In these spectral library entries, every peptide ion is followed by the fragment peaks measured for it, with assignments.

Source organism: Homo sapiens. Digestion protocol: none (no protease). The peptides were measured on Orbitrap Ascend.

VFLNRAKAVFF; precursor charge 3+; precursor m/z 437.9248
120.081(99) = imm F
133.086(17)
136.076(22)
163.112(9)
165.055(7)
166.087(17) = y1
177.091(5)
177.113(7)
182.081(5)
184.074(8)
219.149(33) = a2
233.165(9)
247.145(5) = b2
253.228(14)
257.197(7)
279.124(5)
297.134(100)
313.155(29) = y2
363.243(6)
501.769(6)
583.369(5)
654.407(6)
725.479(6)
730.439(7)
753.476(21)
773.477(5)
783.463(12)
787.459(12)
801.473(28)
839.474(8)
867.465(14)
872.552(63) = a8
882.535(5) = b8-18
900.540(75) = b8
1003.534(15)
1019.615(49)
1030.526(11)
1047.607(21)
1065.620(37) = y9
1212.690(57) = y10
Est. probability: 0.98

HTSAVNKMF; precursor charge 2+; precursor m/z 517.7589
110.071(36) = imm H
120.081(11) = imm F
129.102(29)
133.086(14)
136.076(13)
155.070(16)
159.092(16)
188.071(36)
199.097(10) = b4^2
205.098(10)
226.119(30)
239.114(32) = b2
243.146(10)
297.127(13) = y2
388.215(11)
478.241(10) = b5-18
496.252(29) = b5
592.287(12) = b6-18
610.294(24) = b6
617.288(12)
627.321(9)
631.326(10)
714.360(12)
716.359(10)
720.380(9) = b7-18
732.373(12)
738.392(31) = b7
793.432(17)
796.399(15) = y7
821.305(13)
830.402(10)
831.387(13)
833.408(37)
851.421(62) = b8-18
869.431(42) = b8
897.455(12) = y8
920.373(10)
999.474(18)
1016.497(75)
1034.506(100) = prec
Est. probability: 0.99

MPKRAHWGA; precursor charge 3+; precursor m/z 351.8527
110.071(31) = imm H
120.081(6)
129.102(22)
130.065(28)
136.076(19)
147.077(5) = y2
159.092(52) = imm W
170.060(10)
226.156(6)
227.082(7)
235.119(8)
244.108(6)
263.154(6)
290.179(6)
316.130(27)
331.151(8)
333.156(7) = y3
527.203(22)
555.199(32)
562.359(33)
573.209(15)
590.353(73) = internal PKRAH
647.373(6)
673.392(6)
690.361(8)
693.398(16) = a6
697.355(10) = y6
703.403(14)
721.394(17) = b6
731.410(20)
736.273(19)
748.436(82)
776.429(63) = internal PKRAHW
805.455(14)
825.448(27) = y7
833.457(43)
851.460(14)
879.478(8)
904.491(11)
922.501(100) = y8
Est. probability: 0.99

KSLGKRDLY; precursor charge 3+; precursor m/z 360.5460
110.071(43)
119.049(8)
120.081(100)
129.102(39)
133.086(8)
136.076(88) = imm Y
165.055(23)
166.086(25)
171.113(9)
173.129(59)
175.087(21)
182.081(25) = y1
195.123(12)
201.124(8)
221.093(8)
235.119(18)
238.149(10)
283.176(27)
342.018(45)
343.016(14)
355.203(8)
367.690(11)
376.209(19) = y6^2
384.723(21) = b7-17^2
427.268(9)
435.716(9)
444.227(18)
542.341(8)
566.295(9) = y4
570.337(21)
657.368(30)
694.391(8) = y5
721.044(18)
742.458(13)
751.410(86) = y6
752.379(42)
770.455(15)
788.465(10)
905.522(35)
951.526(59) = y8
Est. probability: 0.99